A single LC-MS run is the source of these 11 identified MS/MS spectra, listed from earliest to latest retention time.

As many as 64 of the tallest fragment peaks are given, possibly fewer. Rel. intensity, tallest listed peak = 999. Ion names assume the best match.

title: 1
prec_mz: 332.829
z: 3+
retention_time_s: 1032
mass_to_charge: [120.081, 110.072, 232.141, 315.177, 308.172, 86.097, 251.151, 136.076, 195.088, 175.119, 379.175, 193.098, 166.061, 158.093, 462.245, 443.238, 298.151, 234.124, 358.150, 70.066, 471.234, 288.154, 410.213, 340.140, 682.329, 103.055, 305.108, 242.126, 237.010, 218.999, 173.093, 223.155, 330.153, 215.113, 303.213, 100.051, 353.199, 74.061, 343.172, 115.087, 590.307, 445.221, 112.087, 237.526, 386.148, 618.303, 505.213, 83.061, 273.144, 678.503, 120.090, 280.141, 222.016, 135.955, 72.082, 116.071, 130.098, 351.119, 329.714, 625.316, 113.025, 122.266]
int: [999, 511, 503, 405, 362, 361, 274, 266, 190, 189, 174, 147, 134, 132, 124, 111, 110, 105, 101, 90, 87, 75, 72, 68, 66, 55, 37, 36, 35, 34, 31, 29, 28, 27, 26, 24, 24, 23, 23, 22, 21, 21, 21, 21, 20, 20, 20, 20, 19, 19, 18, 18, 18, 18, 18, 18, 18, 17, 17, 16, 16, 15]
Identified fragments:
m/z 175.119: y1 +R
m/z 232.141: y2 +G
m/z 379.175: y3 +M(+15.99)
m/z 251.151: b2 +IH
m/z 308.172: b3 +G
m/z 471.234: b4 +Y
m/z 618.303: b5 +F
m/z 158.093: y1-17
m/z 215.113: y2-17
m/z 315.177: y3-64
m/z 462.245: y4-64
m/z 682.329: y6-64
m/z 223.155: a2
m/z 443.238: a4
m/z 590.307: a5
m/z 195.088: int(HG)
m/z 358.150: int(HGY)
m/z 86.097: imm(L/I)
m/z 110.072: imm(H)
m/z 112.087: imm(R-17)
m/z 120.081: imm(F)
m/z 136.076: imm(Y)
Putative peptide: IHGYFM(+15.99)GR - near certain
Modified residues: oxidation on M6; Theoretical neutral mass: 995.4647 Da

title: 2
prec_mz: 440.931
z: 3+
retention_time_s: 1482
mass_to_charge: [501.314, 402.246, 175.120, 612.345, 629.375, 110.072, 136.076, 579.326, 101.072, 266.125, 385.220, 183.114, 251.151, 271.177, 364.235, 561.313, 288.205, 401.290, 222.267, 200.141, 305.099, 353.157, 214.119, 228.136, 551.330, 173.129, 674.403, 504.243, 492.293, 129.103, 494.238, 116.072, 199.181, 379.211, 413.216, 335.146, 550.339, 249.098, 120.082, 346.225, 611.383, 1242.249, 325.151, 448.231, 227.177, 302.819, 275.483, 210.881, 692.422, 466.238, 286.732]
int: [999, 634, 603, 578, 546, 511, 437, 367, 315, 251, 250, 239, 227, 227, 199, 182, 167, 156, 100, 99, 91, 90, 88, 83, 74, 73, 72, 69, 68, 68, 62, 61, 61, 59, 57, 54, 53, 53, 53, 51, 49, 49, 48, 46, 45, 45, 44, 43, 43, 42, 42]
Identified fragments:
m/z 175.120: y1 +R
m/z 288.205: y2 +I
m/z 402.246: y3 +N
m/z 501.314: y4 +V
m/z 629.375: y5 +Q
m/z 227.177: b2 +LL
m/z 364.235: b3 +H
m/z 492.293: b4 +Q
m/z 579.326: b5 +S
m/z 692.422: b6 +L
m/z 271.177: y2-17
m/z 385.220: y3-17
m/z 612.345: y5-17
m/z 346.225: b3-18
m/z 561.313: b5-18
m/z 674.403: b6-18
m/z 199.181: a2
m/z 551.330: a5
m/z 200.141: int(QV-28)
m/z 214.119: int(VN)
m/z 228.136: int(QV)
m/z 251.151: int(LH)
m/z 266.125: int(HQ)
m/z 335.146: int(HQS-18)
m/z 353.157: int(HQS)
m/z 379.211: int(LHQ)
m/z 101.072: imm(Q)
m/z 110.072: imm(H)
Putative peptide: LLHQSLQVNIR - near certain
Modified residues: none; Theoretical neutral mass: 1319.7674 Da; Protein match: Metallo-beta-lactamase domain-containing protein (SMACR_07748, A0A8S8ZKY6); Taxon: Sordaria macrospora

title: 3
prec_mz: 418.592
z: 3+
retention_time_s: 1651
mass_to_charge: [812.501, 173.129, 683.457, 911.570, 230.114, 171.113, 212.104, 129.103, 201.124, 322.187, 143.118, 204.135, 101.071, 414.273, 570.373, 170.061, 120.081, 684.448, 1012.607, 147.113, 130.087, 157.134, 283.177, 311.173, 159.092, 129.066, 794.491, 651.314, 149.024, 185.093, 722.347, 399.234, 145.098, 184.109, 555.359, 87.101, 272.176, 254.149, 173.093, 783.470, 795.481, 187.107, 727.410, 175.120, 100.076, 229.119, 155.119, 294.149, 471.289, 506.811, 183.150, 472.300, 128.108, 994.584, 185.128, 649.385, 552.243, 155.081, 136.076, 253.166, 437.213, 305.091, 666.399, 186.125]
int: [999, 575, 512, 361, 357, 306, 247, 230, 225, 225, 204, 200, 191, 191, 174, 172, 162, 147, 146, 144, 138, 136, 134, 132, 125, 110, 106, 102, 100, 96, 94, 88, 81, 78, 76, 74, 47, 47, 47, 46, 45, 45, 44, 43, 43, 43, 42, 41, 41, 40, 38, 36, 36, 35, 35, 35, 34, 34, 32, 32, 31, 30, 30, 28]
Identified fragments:
m/z 147.113: y1 +K
m/z 204.135: y2 +G
m/z 414.273: y4 +PL
m/z 570.373: y5 +R
m/z 683.457: y6 +L
m/z 812.501: y7 +E
m/z 911.570: y8 +V
m/z 506.811: y9(2+) +T
m/z 171.113: b2 +LG
m/z 129.103: y1-18
m/z 130.087: y1-17
m/z 186.125: y2-18
m/z 187.107: y2-17
m/z 794.491: y7-18
m/z 795.481: y7-17
m/z 143.118: a2
m/z 101.071: int(GA-28)
m/z 129.066: int(GA)
m/z 145.098: int(AT-28)
m/z 155.081: int(AT-18)
m/z 173.093: int(AT)
m/z 173.129: int(TV-28)
m/z 201.124: int(TV)
m/z 212.104: int(GAT-18)
m/z 229.119: int(VE)
m/z 230.114: int(GAT)
m/z 399.234: int(ELR)
Putative peptide: LGATVELRPLGK - near certain
Modified residues: none; Theoretical neutral mass: 1252.7503 Da; Protein match: Peptidase M20 dimerisation domain-containing protein (SMACR_06937, A0A8S8ZS56); Taxon: Sordaria macrospora

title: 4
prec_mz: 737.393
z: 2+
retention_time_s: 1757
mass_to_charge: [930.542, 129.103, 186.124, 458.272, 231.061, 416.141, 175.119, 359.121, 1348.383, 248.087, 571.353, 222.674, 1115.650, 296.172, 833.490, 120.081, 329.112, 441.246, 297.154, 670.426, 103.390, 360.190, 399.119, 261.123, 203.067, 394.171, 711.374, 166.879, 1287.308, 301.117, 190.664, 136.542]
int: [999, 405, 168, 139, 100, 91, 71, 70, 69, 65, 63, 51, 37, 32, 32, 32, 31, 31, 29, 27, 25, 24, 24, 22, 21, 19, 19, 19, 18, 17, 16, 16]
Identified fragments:
m/z 175.119: y1 +R
m/z 458.272: y4 +PSV
m/z 571.353: y5 +L
m/z 670.426: y6 +V
m/z 833.490: y7 +Y
m/z 930.542: y8 +P
m/z 1115.650: y10 +GK
m/z 231.061: b2 +DD
m/z 359.121: b3 +Q
m/z 416.141: b4 +G
m/z 441.246: y4-17
m/z 399.119: b4-17
m/z 394.171: b7-17(2+)
m/z 203.067: a2
m/z 186.124: int(GK)
m/z 261.123: int(PY)
m/z 301.117: int(DQG)
m/z 360.190: int(PYV)
Putative peptide: DDQGKPYVLPSVR - near certain
Modified residues: none; Theoretical neutral mass: 1472.7623 Da; Protein match: Aspartate aminotransferase (SMACR_08142, A0A8S8ZH96); Taxon: Sordaria macrospora

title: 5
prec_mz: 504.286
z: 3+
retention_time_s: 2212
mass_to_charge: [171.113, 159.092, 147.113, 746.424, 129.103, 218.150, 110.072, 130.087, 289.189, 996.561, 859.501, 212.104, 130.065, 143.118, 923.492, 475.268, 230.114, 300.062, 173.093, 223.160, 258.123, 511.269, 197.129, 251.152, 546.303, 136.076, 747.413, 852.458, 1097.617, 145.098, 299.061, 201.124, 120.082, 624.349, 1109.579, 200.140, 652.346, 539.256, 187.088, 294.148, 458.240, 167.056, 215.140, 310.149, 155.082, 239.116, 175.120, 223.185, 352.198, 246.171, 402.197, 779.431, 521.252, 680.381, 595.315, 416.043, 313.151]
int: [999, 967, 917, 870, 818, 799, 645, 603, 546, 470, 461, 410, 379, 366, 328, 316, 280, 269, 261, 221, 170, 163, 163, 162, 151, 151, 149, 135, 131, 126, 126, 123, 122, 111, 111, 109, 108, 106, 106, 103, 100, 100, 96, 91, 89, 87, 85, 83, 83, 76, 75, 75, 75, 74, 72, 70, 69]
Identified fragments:
m/z 147.113: y1 +K
m/z 218.150: y2 +A
m/z 289.189: y3 +A
m/z 145.098: y3(2+)
m/z 475.268: y4 +W
m/z 546.303: y5 +A
m/z 746.424: y7 +SL
m/z 859.501: y8 +L
m/z 996.561: y9 +H
m/z 1097.617: y10 +T
m/z 171.113: b2 +LG
m/z 652.346: b7
m/z 852.458: b9 +LS
m/z 129.103: y1-18
m/z 130.087: y1-17
m/z 200.140: y2-18
m/z 201.124: y2-17
m/z 458.240: y4-17
m/z 747.413: b8-18
m/z 143.118: a2
m/z 624.349: a7
m/z 155.082: int(AT-18)
m/z 173.093: int(AT)
m/z 212.104: int(GAT-18)
m/z 230.114: int(GAT)
m/z 239.116: int(TH)
m/z 251.152: int(HL)
m/z 258.123: int(AW)
m/z 352.198: int(THL)
m/z 110.072: imm(H)
m/z 159.092: imm(W)
Putative peptide: LGATATHLSLAWAAK - near certain
Modified residues: none; Theoretical neutral mass: 1509.8304 Da; Protein match: NADP-dependent oxidoreductase domain-containing protein (SMACR_00541, A0A8S8ZX50); Taxon: Sordaria macrospora

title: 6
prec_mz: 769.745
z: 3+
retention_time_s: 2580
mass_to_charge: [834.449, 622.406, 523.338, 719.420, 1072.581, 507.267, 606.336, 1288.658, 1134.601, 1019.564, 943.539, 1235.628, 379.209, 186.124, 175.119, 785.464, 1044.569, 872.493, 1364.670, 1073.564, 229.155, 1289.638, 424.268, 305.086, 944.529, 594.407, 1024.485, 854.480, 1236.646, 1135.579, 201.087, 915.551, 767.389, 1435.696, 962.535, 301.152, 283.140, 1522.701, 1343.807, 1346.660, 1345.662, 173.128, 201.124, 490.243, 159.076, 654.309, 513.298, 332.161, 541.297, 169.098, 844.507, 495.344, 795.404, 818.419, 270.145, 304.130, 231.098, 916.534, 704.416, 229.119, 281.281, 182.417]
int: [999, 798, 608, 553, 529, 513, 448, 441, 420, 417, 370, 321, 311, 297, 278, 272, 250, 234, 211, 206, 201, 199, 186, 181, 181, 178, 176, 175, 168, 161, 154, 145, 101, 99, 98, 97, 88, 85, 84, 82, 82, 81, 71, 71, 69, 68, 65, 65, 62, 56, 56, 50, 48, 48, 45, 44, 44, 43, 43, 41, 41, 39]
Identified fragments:
m/z 175.119: y1 +R
m/z 379.209: y3 +GF
m/z 507.267: y4 +Q
m/z 606.336: y5 +V
m/z 719.420: y6 +L
m/z 834.449: y7 +D
m/z 962.535: y8 +K
m/z 1019.564: y9 +G
m/z 1134.601: y10 +D
m/z 1235.628: y11 +T
m/z 1364.670: y12 +E
m/z 1435.696: y13 +A
m/z 424.268: b4
m/z 523.338: b5 +V
m/z 622.406: b6 +V
m/z 785.464: b7 +Y
m/z 872.493: b8 +S
m/z 943.539: b9 +A
m/z 1072.581: b10 +E
m/z 1288.658: b12 +TD
m/z 1345.662: b13 +G
m/z 490.243: y4-17
m/z 944.529: y8-18
m/z 1346.660: y12-18
m/z 854.480: b8-18
m/z 495.344: a5
m/z 594.407: a6
m/z 844.507: a8
m/z 159.076: int(SA)
m/z 186.124: int(GK)
m/z 201.087: int(AE)
m/z 201.124: int(DL-28)
m/z 229.119: int(DL)
m/z 231.098: int(ET)
m/z 301.152: int(DGK)
Putative peptide: RGPLVVYSAETDGKDLVQGFR - near certain
Modified residues: none; Theoretical neutral mass: 2306.2019 Da; Protein match: Large ribosomal subunit protein uL4 C-terminal domain-containing protein (SMACR_02606, A0A8S9A057); Taxon: Sordaria macrospora

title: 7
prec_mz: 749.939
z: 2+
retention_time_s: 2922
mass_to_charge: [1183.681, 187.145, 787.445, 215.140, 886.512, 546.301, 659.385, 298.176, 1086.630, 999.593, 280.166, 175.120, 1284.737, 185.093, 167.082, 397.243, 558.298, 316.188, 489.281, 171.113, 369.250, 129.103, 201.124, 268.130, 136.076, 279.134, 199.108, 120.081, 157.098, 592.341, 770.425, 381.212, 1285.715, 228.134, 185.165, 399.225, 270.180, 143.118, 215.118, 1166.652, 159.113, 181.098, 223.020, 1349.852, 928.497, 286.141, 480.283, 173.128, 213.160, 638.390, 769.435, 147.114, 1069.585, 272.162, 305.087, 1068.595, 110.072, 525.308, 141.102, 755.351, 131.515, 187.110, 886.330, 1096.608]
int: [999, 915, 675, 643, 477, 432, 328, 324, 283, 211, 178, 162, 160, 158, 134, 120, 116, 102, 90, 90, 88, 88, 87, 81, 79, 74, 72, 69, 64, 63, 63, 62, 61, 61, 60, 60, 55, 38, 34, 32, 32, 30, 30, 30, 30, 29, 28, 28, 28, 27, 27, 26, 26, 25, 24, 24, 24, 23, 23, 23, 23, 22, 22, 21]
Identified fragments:
m/z 175.120: y1 +R
m/z 489.281: y4 +SQV
m/z 546.301: y5 +G
m/z 659.385: y6 +L
m/z 787.445: y7 +Q
m/z 886.512: y8 +V
m/z 999.593: y9 +L
m/z 1086.630: y10 +S
m/z 1183.681: y11 +P
m/z 592.341: y11(2+)
m/z 1284.737: y12 +T
m/z 215.140: b2 +TL
m/z 316.188: b3 +T
m/z 769.435: y7-18
m/z 770.425: y7-17
m/z 1166.652: y11-17
m/z 298.176: b3-18
m/z 187.145: a2
m/z 143.118: int(LG-28)
m/z 157.098: int(PS-28)
m/z 167.082: int(PS-18)
m/z 171.113: int(LG)
m/z 173.128: int(SL-28)
m/z 181.098: int(TP-18)
m/z 185.093: int(PS)
m/z 185.165: int(LV-28)
m/z 199.108: int(TP)
m/z 201.124: int(SL)
m/z 213.160: int(LV)
m/z 228.134: int(VQ)
m/z 268.130: int(TPS-18)
m/z 286.141: int(TPS)
m/z 397.243: int(PSLV)
m/z 399.225: int(LTPS)
m/z 525.308: int(PSLVQ)
m/z 638.390: int(PSLVQL)
Putative peptide: TLTPSLVQLGSQVR - near certain
Modified residues: none; Theoretical neutral mass: 1497.8515 Da; Protein match: D-isomer specific 2-hydroxyacid dehydrogenase NAD-binding domain-containing protein (SMACR_09303, A0A8S8ZUD4); Taxon: Sordaria macrospora

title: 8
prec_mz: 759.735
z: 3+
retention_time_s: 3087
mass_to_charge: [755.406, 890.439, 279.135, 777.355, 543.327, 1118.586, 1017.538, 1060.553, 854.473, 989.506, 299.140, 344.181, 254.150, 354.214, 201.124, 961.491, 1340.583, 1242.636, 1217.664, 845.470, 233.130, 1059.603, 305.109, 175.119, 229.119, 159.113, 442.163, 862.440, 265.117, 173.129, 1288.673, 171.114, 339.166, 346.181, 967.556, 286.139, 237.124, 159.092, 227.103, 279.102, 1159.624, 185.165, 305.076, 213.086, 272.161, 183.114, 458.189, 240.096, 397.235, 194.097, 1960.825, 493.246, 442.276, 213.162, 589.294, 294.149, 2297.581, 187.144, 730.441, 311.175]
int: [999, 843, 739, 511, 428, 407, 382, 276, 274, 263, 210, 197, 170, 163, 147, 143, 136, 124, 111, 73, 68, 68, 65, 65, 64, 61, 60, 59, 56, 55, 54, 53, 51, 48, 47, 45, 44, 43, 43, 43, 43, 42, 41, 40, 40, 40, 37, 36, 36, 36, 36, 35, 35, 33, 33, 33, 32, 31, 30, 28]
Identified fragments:
m/z 175.119: y1 +R
m/z 442.276: y4 +APV
m/z 543.327: y5 +T
m/z 755.406: y7 +PD
m/z 854.473: y8 +V
m/z 1017.538: y9 +Y
m/z 1118.586: y10 +T
m/z 1217.664: y11 +V
m/z 777.355: b7
m/z 890.439: b8 +L
m/z 989.506: b9 +V
m/z 1060.553: b10 +A
m/z 1159.624: b11 +V
m/z 354.214: y3-17
m/z 1242.636: b12-18
m/z 862.440: a8
m/z 171.114: int(VA)
m/z 173.129: int(VT-28)
m/z 183.114: int(VT-18)
m/z 185.165: int(LV-28)
m/z 201.124: int(VT)
m/z 213.086: int(PD)
m/z 213.162: int(LV)
m/z 237.124: int(TY-28)
m/z 254.150: int(AVT-18)
m/z 265.117: int(TY)
m/z 272.161: int(AVT)
Putative peptide: RYDSSPALVAVTYVPDTAPVR - near certain
Modified residues: none; Theoretical neutral mass: 2276.1801 Da; Protein match: Twinfilin (SMACR_05307, A0A8S8ZSN1); Taxon: Sordaria macrospora

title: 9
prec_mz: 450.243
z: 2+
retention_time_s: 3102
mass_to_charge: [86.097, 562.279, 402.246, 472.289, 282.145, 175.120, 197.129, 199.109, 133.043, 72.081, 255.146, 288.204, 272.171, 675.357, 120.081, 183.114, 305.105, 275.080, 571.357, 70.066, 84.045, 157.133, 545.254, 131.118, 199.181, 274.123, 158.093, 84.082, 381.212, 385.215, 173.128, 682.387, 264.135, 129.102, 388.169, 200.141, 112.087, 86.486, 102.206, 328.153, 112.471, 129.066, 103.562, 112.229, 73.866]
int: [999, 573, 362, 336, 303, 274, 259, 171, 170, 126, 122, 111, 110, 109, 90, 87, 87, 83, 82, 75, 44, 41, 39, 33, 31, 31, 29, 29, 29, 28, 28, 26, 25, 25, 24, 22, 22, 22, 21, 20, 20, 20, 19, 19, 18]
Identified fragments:
m/z 175.120: y1 +R
m/z 288.204: y2 +L
m/z 402.246: y3 +N
m/z 562.279: y4 +C(+57.02)
m/z 675.357: y5 +L
m/z 158.093: y1-17
m/z 545.254: y4-17
m/z 84.045: a1
m/z 197.129: a2
m/z 274.123: int(LC(+57.02))
m/z 275.080: int(C(+57.02)N)
m/z 388.169: int(LC(+57.02)N)
m/z 86.097: imm(L/I)
m/z 112.087: imm(R-17)
m/z 133.043: imm(C(cam))
Putative peptide: (-17.03)-QLLC(+57.02)NLR - near certain
Modified residues: cyclisation to pyroglutamate on the N-terminus and carbamidomethylation on C4; Theoretical neutral mass: 898.4695 Da; Protein match: histidinol-phosphate transaminase (SMACR_00990, A0A8S8ZLS9); Taxon: Sordaria macrospora

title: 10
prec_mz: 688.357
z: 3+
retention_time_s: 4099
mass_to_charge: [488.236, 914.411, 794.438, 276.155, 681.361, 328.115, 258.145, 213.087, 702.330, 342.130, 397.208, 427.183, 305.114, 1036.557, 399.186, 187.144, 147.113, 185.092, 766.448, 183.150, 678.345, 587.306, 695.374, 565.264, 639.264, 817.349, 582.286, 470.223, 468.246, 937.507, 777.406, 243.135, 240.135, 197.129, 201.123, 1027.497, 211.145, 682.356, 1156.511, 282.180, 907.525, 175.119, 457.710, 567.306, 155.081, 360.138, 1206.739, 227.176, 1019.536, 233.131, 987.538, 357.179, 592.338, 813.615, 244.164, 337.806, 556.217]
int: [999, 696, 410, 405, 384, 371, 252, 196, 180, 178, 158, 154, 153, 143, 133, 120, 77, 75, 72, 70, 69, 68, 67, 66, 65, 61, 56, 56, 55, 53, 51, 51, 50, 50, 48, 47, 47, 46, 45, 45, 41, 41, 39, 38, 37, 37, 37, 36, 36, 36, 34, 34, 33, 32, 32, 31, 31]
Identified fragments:
m/z 147.113: y1 +K
m/z 276.155: y2 +E
m/z 488.236: y4 +PD
m/z 587.306: y5 +V
m/z 702.330: y6 +D
m/z 817.349: y7 +D
m/z 914.411: y8 +P
m/z 457.710: y8(2+)
m/z 1027.497: y9 +I
m/z 197.129: b2 +VP
m/z 567.306: b6
m/z 681.361: b7 +N
m/z 794.438: b8 +L
m/z 907.525: b9 +L
m/z 1036.557: b10 +E
m/z 258.145: y2-18
m/z 470.223: y4-18
m/z 777.406: b8-17
m/z 1019.536: b10-17
m/z 766.448: a8
m/z 682.356: prec-18(3+)
m/z 183.150: int(PL-28)
m/z 185.092: int(PD-28)
m/z 211.145: int(PL)
m/z 213.087: int(PD)
m/z 227.176: int(LL)
m/z 243.135: int(LE)
m/z 282.180: int(PLA)
m/z 328.115: int(PDD)
m/z 342.130: int(PDE)
m/z 397.208: int(PLAD)
m/z 427.183: int(PDDV)
m/z 468.246: int(PLADA)
m/z 582.286: int(PLADAN)
m/z 639.264: int(PDDVPD)
Putative peptide: VPLADANLLEIPDDVPDEK - near certain
Modified residues: none; Theoretical neutral mass: 2062.0470 Da; Protein match: Alcohol dehydrogenase-like N-terminal domain-containing protein (SMACR_05859, A0A8S8ZFX1); Taxon: Sordaria macrospora

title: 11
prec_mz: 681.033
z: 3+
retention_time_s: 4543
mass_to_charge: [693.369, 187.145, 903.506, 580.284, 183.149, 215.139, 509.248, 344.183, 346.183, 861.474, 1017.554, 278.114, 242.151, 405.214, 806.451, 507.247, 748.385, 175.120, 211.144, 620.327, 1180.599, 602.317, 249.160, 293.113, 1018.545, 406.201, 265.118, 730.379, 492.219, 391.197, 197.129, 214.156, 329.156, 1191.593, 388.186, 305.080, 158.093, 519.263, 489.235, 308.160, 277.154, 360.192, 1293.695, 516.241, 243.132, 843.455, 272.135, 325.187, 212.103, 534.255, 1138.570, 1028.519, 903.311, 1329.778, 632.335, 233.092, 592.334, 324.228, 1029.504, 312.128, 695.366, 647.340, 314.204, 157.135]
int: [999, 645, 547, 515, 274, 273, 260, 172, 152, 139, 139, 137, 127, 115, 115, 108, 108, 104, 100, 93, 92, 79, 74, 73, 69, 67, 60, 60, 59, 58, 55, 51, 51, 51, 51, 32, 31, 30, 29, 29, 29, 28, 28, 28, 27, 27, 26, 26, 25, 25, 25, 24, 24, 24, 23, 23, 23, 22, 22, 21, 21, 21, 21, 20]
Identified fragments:
m/z 175.120: y1 +R
m/z 346.183: y3 +GN
m/z 509.248: y4 +Y
m/z 580.284: y5 +A
m/z 693.369: y6 +L
m/z 806.451: y7 +I
m/z 903.506: y8 +P
m/z 1017.554: y9 +N
m/z 1180.599: y10 +Y
m/z 1293.695: y11 +I
m/z 215.139: b2 +TL
m/z 344.183: b3 +E
m/z 507.247: b4 +Y
m/z 620.327: b5 +L
m/z 748.385: b6 +Q
m/z 861.474: b7 +I
m/z 1138.570: b9 +YN
m/z 158.093: y1-17
m/z 272.135: y2-17
m/z 329.156: y3-17
m/z 492.219: y4-17
m/z 197.129: b2-18
m/z 489.235: b4-18
m/z 602.317: b5-18
m/z 730.379: b6-18
m/z 843.455: b7-18
m/z 187.145: a2
m/z 592.334: a5
m/z 183.149: int(PI-28)
m/z 211.144: int(PI)
m/z 212.103: int(NP)
m/z 214.156: int(LQ-28)
m/z 242.151: int(LQ)
m/z 243.132: int(LE)
m/z 249.160: int(YL-28)
m/z 265.118: int(EY-28)
m/z 277.154: int(YL)
m/z 278.114: int(YN)
m/z 293.113: int(EY)
m/z 324.228: int(PIL)
m/z 325.187: int(NPI)
m/z 388.186: int(LEY-18)
m/z 391.197: int(IYN)
m/z 405.214: int(YLQ)
m/z 406.201: int(LEY)
m/z 534.255: int(EYLQ)
Putative peptide: TLEYLQIYNPILAYGNR - near certain
Modified residues: none; Theoretical neutral mass: 2040.0680 Da; Protein match: Methylenetetrahydrofolate dehydrogenase [NAD(+)] (SMACR_00239, A0A8S9A912); Taxon: Sordaria macrospora

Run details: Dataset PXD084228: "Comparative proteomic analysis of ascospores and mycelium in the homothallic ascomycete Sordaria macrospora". Taxonomy: Sordaria macrospora. Mycelium (liquid SWG, 4 days) or ascospores (solid SWG, 9-12 days) ground in liquid nitrogen, lysed; 12% SDS-PAGE lanes cut into 6 slices, in-gel digestion, C18 STAGE tips; nanoLC C18 on Q Exactive HF, data-dependent top-10 HCD. Sample details: genotype: wild type; medium: SWG medium. The digest was prepared with trypsin. For these measurements the instrument was Q Exactive HF and fragmentation was done by HCD.